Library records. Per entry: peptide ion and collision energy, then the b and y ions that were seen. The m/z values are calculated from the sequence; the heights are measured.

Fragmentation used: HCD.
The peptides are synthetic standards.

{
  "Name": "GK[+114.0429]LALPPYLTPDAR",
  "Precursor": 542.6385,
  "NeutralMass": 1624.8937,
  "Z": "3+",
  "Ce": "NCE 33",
  "Mz": [175.119, 229.622, 246.156, 280.145, 300.167, 347.716, 361.183, 396.242, 413.251, 458.236, 466.745, 477.774, 484.288, 515.272, 559.283, 597.372, 672.367, 694.425, 791.477, 835.431, 932.484, 954.541, 1029.536, 1067.625],
  "RelativeIntensity": [7, 19, 100, 6, 9, 23, 8, 11, 13, 64, 11, 3, 21, 65, 60, 98, 64, 19, 2, 34, 68, 30, 6, 5],
  "ion": ["y1", "y4(2+)", "y2", "y5(2+)", "b2", "b6(2+)", "y3", "b7(2+)", "b3", "y4", "y8(2+)", "b8(2+)", "b4", "y9(2+)", "y5", "b5", "y6", "b6", "b7", "y7", "y8", "b8", "y9", "b9"]
}

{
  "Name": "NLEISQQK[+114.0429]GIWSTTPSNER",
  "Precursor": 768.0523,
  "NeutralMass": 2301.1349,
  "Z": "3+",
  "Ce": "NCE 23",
  "Mz": [175.119, 228.134, 301.648, 357.177, 470.261, 539.252, 557.293, 602.289, 685.352, 703.337, 706.370, 745.373, 749.886, 800.410, 804.385, 813.410, 873.432, 891.417, 916.948, 973.490, 1038.011, 1055.548, 1077.496, 1112.569, 1225.654],
  "RelativeIntensity": [8, 47, 8, 33, 22, 19, 7, 100, 8, 33, 20, 15, 20, 7, 36, 14, 9, 54, 46, 35, 47, 13, 45, 10, 20],
  "ion": ["y1", "b2", "y5(2+)", "b3", "b4", "y9(2+)", "b5", "y5", "b6", "y6", "b11(2+)", "y12(2+)", "b12(2+)", "b13(2+)", "y7", "b7", "y14(2+)", "y8", "y15(2+)", "y16(2+)", "y17(2+)", "b8", "y9", "b9", "b10"]
}

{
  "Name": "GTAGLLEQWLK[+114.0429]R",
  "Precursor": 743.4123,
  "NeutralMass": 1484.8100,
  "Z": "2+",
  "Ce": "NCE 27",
  "Mz": [159.076, 175.119, 287.135, 400.219, 417.257, 513.303, 530.341, 600.348, 628.859, 642.346, 664.378, 714.902, 716.420, 770.404, 844.479, 956.484, 973.521, 1069.568, 1086.605, 1256.711, 1311.706],
  "RelativeIntensity": [4, 28, 15, 23, 22, 11, 24, 10, 14, 13, 25, 12, 39, 6, 41, 9, 94, 15, 100, 10, 10],
  "ion": ["b2", "y1", "b4", "b5", "y2", "b6", "y3", "y8(2+)", "y9(2+)", "b7", "y10(2+)", "y11(2+)", "y4", "b8", "y5", "b9", "y6", "b10", "y7", "y9", "b11"]
}

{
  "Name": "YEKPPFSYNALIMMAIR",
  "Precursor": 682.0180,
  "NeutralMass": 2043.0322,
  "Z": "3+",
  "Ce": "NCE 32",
  "Mz": [175.119, 288.203, 293.113, 359.240, 367.706, 421.208, 490.281, 506.742, 518.261, 563.764, 599.282, 621.321, 641.836, 734.405, 762.382, 763.897, 812.423, 847.489, 849.414, 876.470, 918.526, 1012.477, 1032.569, 1126.520, 1195.633, 1197.557, 1282.665, 1310.642, 1429.733],
  "RelativeIntensity": [18, 5, 12, 13, 2, 3, 35, 1, 2, 9, 11, 97, 3, 100, 4, 1, 14, 45, 8, 22, 19, 6, 13, 4, 2, 13, 1, 7, 1],
  "ion": ["y1", "y2", "b2", "y3", "y6(2+)", "b3", "y4", "b8(2+)", "b4", "b9(2+)", "b10(2+)", "y5", "y11(2+)", "y6", "b6", "y13(2+)", "y14(2+)", "y7", "b7", "y15(2+)", "y8", "b8", "y9", "b9", "y10", "b10", "y11", "b11", "y12"]
}

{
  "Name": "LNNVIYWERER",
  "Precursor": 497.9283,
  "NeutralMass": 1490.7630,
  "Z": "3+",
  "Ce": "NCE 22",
  "Mz": [228.134, 342.177, 388.196, 441.246, 469.728, 526.270, 575.804, 632.825, 689.847],
  "RelativeIntensity": [20, 7, 2, 4, 16, 57, 23, 100, 67],
  "ion": ["b2", "b3", "y5(2+)", "b4", "y6(2+)", "y7(2+)", "y8(2+)", "y9(2+)", "y10(2+)"]
}

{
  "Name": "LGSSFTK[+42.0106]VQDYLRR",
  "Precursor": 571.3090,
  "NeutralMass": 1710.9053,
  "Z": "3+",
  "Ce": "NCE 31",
  "Mz": [171.113, 175.119, 258.145, 304.187, 425.730, 475.264, 560.317, 607.367, 610.841, 684.375, 727.891, 771.407, 799.918],
  "RelativeIntensity": [9, 4, 2, 2, 2, 4, 6, 8, 25, 23, 24, 49, 100],
  "ion": ["b2", "y1", "b3", "y4(2+)", "y6(2+)", "y7(2+)", "y8(2+)", "y4", "y9(2+)", "y10(2+)", "y11(2+)", "y12(2+)", "y13(2+)"]
}

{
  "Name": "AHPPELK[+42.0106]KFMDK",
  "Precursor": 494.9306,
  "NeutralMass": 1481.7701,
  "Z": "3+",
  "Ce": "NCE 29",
  "Mz": [147.113, 209.103, 262.140, 393.180, 476.270, 540.249, 540.792, 589.318, 637.844, 668.344, 838.449, 951.533, 1080.576, 1177.629],
  "RelativeIntensity": [5, 52, 5, 3, 2, 3, 1, 21, 100, 3, 2, 2, 2, 4],
  "ion": ["y1", "b2", "y2", "y3", "y7(2+)", "y4", "y8(2+)", "y9(2+)", "y10(2+)", "y5", "y6", "y7", "y8", "y9"]
}

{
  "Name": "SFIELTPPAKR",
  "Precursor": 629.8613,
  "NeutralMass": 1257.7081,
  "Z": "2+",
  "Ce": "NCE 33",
  "Mz": [175.119, 235.108, 284.682, 335.206, 348.192, 374.251, 391.748, 456.269, 471.304, 477.234, 512.811, 568.357, 586.345, 590.318, 669.404, 691.366, 782.488, 911.531, 1024.615],
  "RelativeIntensity": [10, 50, 6, 2, 21, 1, 2, 5, 6, 20, 11, 100, 2, 4, 60, 3, 40, 49, 13],
  "ion": ["y1", "b2", "y5(2+)", "y6(2+)", "b3", "y3", "y7(2+)", "y8(2+)", "y4", "b4", "y9(2+)", "y5", "y10(2+)", "b5", "y6", "b6", "y7", "y8", "y9"]
}

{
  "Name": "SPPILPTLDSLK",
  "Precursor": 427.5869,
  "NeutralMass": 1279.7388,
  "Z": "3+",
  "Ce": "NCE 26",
  "Mz": [147.113, 185.092, 260.197, 282.145, 288.174, 347.229, 387.224, 395.229, 462.256, 508.313, 548.834, 575.340, 676.388, 706.413, 773.440, 886.524],
  "RelativeIntensity": [23, 100, 11, 15, 4, 23, 23, 38, 32, 55, 4, 28, 15, 9, 21, 6],
  "ion": ["y1", "b2", "y2", "b3", "y5(2+)", "y3", "y7(2+)", "b4", "y4", "b5", "y10(2+)", "y5", "y6", "b7", "y7", "y8"]
}

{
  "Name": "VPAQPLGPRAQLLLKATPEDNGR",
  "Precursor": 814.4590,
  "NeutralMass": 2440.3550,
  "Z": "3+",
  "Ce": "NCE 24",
  "Mz": [346.183, 396.224, 671.404, 687.306, 727.946, 788.353, 791.993, 827.512, 859.390, 878.036, 1023.576, 1123.124],
  "RelativeIntensity": [20, 40, 20, 60, 20, 40, 60, 40, 60, 40, 100, 20],
  "ion": ["y3", "b4", "b13(2+)", "y6", "b14(2+)", "y7", "b15(2+)", "b16(2+)", "y8", "b17(2+)", "y19(2+)", "y21(2+)"]
}

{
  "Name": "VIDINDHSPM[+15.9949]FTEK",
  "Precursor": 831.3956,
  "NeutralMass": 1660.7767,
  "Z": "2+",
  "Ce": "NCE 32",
  "Mz": [147.113, 213.160, 276.155, 328.187, 377.203, 496.729, 524.271, 611.264, 667.806, 670.341, 671.307, 693.822, 725.319, 768.360, 781.861, 807.400, 855.392, 894.432, 992.451, 1107.478, 1138.520, 1221.521, 1285.588, 1334.604, 1386.636, 1449.631],
  "RelativeIntensity": [32, 39, 22, 100, 29, 6, 14, 11, 22, 6, 6, 24, 27, 39, 10, 15, 28, 24, 11, 8, 6, 22, 3, 3, 14, 9],
  "ion": ["y1", "b2", "y2", "b3", "y3", "y8(2+)", "y4", "y10(2+)", "y11(2+)", "b6", "y5", "b12(2+)", "y12(2+)", "y6", "y13(2+)", "b7", "y7", "b8", "y8", "y9", "b10", "y10", "b11", "y11", "b12", "y12"]
}